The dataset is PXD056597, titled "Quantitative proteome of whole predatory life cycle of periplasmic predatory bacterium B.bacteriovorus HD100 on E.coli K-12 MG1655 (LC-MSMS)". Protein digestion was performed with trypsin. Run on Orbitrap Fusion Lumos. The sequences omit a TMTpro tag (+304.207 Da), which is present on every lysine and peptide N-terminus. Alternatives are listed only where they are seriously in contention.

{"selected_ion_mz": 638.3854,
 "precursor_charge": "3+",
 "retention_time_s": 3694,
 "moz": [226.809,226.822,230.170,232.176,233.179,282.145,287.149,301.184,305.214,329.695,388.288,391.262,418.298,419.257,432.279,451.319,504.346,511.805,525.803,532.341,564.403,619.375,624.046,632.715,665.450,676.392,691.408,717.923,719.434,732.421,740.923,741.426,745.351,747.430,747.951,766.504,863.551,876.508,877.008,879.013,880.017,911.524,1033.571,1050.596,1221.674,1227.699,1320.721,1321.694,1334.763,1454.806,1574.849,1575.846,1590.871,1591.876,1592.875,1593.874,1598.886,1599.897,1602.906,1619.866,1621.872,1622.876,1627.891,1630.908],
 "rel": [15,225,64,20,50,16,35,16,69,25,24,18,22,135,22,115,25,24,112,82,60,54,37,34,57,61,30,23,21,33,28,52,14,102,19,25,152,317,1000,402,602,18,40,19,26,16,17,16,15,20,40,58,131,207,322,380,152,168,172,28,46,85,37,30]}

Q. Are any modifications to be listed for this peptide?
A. No, none.

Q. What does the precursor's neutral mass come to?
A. (m/z − 1.00728) × 3 = 1912.134 Da.

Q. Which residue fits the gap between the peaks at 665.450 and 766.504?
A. They sit 101.054 apart, and that matches threonine (T) (residue mass 101.048).

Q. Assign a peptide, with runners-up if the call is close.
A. NISGAFRPTTLK
Estimated confidence: 99%

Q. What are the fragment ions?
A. y1 +K at 451.319, y2 +L at 564.403, y3 +T at 665.450, y4 +T at 766.504, y5 +P at 863.551, y5++ at 432.279, y10++ at 691.408, y11++ +I at 747.951, b1 +N at 419.257, b2 +I at 532.341, b3 +S at 619.375, b4 +G at 676.392, b5 +A at 747.430, b7 +FR at 1050.596, b7++ at 525.803, b7-NH3 at 1033.571, a1 at 391.262, a2 at 504.346, a5 at 719.434, precursor-NH3+++ at 632.715, tag ion at 305.214